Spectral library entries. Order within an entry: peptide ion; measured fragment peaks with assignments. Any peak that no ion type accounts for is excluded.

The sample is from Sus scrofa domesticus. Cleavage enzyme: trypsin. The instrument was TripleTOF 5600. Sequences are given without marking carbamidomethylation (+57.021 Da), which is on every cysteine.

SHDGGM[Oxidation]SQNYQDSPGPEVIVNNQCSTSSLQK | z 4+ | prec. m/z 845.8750
136.079 [16] immonium Y
225.102 [12] b2
227.104 [19] int PE
258.144 [24] y2-NH3
275.173 [19] y2
326.174 [28] int PEV
340.128 [28] b3
381.181 [51] int PGPE
388.258 [23] y3
475.289 [20] y4
480.248 [50] int PGPEV
547.201 [16] b10^2
562.323 [28] y5
601.209 [52] b6
663.360 [25] y6
670.233 [15] b7-H2O
688.235 [24] b7
712.263 [15] b13^2
750.404 [61] y7
798.281 [19] b8-H2O
816.299 [32] b8
866.339 [20] b9-CH4SO
902.359 [21] b17^2
910.434 [100] y8
913.331 [12] b9-NH3
930.345 [64] b9
951.892 [24] b18^2
979.487 [26] y18^2
1021.454 [26] y9-NH3
1038.483 [35] y9
1065.415 [12] a10
1093.408 [52] b10
1152.543 [22] y10
1221.463 [27] b11
1249.553 [22] y11-NH3
1266.578 [74] y11
1336.481 [21] b12
1348.615 [16] y12-NH3
1359.526 [18] b13-CH4SO
1365.652 [49] y12
1405.507 [28] b13-H2O
1423.512 [57] b13
1478.715 [14] y13
Match confidence: very strong

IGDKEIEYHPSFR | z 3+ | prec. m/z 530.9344
110.070 [12] immonium H
136.074 [5] immonium Y
175.120 [12] y1
322.182 [10] y2
403.697 [10] y6^2
506.268 [81] y4
543.275 [26] b5
643.338 [12] y5
806.385 [13] y6
935.456 [13] y7
948.472 [20] b8
1048.505 [10] y8
1177.574 [2] y9
1590.787 [100] prec
Match confidence: very strong

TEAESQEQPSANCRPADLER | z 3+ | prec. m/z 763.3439
201.088 [9] int EA
203.103 [29] a2
216.098 [8] int SQ
231.098 [60] b2
288.118 [5] int AES
302.134 [22] b3
327.129 [5] int ESQ-H2O
345.143 [8] int ESQ
417.244 [42] y3
431.178 [11] b4
473.200 [6] int SQEQ
628.258 [5] b6-H2O
684.816 [5] y12-NH3^2
700.361 [23] y6
757.365 [54] y13^2
775.318 [7] b7
877.403 [16] y15-NH3^2
885.914 [39] y15^2
903.372 [10] b8
984.956 [6] y17-H2O^2
985.440 [7] y17-NH3^2
1113.512 [6] y9-NH3
1288.599 [6] y11
1368.625 [14] y12-NH3
1385.659 [100] y12
1496.695 [10] y13-NH3
1624.745 [10] y14-H2O
1642.767 [61] y14
1839.852 [6] y16-H2O
1857.857 [92] y16
1986.892 [44] y17
2039.909 [7] y18-H2O
2057.928 [81] y18
Match confidence: very strong

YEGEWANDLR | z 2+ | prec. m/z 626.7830
136.075 [19] immonium Y
159.090 [2] immonium W
175.117 [2] y1
187.072 [2] int EG
265.120 [31] a2
288.204 [15] y2
293.114 [23] b2
316.113 [2] int EGE
350.133 [12] b3
451.180 [4] a4
479.176 [6] b4
487.198 [2] int WAND
517.277 [11] y4
588.311 [24] y5
617.782 [3] prec-H2O^2
665.266 [3] b5
757.374 [3] y6-NH3
774.390 [55] y6
903.438 [10] y7
942.458 [3] y8-H2O
943.420 [2] y8-NH3
960.452 [100] y8
1071.486 [4] y9-H2O
1089.492 [14] y9
Match confidence: very strong

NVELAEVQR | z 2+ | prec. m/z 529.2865
157.132 [7] int LA-CO
185.126 [3] int LA
186.122 [21] a2
214.118 [20] b2
229.120 [2] int VE
303.175 [2] y2
343.160 [7] b3
402.245 [7] y3
456.252 [7] b4
520.767 [4] prec-NH3^2
527.281 [3] b5
602.321 [28] y5
715.413 [34] y6
826.444 [7] y7-H2O
827.425 [4] y7-NH3
844.449 [100] y7
926.479 [1] y8-NH3
943.533 [1] y8
Match confidence: very strong

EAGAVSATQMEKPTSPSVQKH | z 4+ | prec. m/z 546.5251
110.069 [6] immonium H
156.077 [29] y1
173.091 [25] a2
183.079 [13] b2-H2O
201.086 [13] b2
230.118 [13] a3
284.168 [13] y2
311.134 [100] b4-H2O
348.197 [27] y6^2
383.203 [17] y7-NH3^2
410.197 [33] b5-H2O
412.227 [23] y3
497.229 [23] b6-H2O
556.958 [25] y15^3
598.324 [25] y5
618.982 [41] y17^3
619.326 [58] y11^2
661.672 [18] y19^3
695.381 [66] y6
740.368 [19] y13-NH3^2
748.876 [27] y13^2
782.401 [15] y7
834.933 [25] y15^2
883.457 [17] y8
962.512 [8] y9-H2O
980.518 [98] y9
1108.619 [15] y10
1368.702 [6] y12
1597.802 [44] y14
1737.868 [16] y16-H2O
1755.854 [27] y16
Match confidence: very strong